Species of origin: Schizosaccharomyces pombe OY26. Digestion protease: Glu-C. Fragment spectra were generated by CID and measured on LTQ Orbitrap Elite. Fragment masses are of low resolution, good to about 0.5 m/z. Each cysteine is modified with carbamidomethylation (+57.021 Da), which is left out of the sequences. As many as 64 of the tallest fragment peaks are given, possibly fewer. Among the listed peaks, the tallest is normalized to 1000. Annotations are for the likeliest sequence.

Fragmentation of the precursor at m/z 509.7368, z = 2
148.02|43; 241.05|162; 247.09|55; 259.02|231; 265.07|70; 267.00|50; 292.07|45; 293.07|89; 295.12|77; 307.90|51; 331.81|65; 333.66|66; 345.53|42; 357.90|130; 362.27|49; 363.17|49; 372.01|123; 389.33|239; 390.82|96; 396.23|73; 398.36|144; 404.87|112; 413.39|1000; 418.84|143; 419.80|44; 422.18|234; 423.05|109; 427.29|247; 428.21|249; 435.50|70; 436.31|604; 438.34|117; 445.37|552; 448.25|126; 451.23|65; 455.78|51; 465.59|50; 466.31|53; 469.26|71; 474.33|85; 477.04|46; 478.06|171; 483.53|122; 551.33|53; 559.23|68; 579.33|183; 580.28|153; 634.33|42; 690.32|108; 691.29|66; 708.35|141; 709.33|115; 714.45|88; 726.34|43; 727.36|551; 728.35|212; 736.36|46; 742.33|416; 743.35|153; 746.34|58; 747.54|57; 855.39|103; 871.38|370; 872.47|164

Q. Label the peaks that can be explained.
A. y1 = 148.02, b2 = 292.07, y3-18 = 422.18, y6(2+) = 428.21, b6(2+) = 436.31, b3 = 448.25, a4 = 551.33, b4 = 579.33, y5 = 727.36, y5 13C = 728.35, b5 = 742.33, b5 13C = 743.35, y6 = 855.39, b6 = 871.38, b6 13C = 872.47

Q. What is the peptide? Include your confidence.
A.
* YKRMYEE | confident, 99%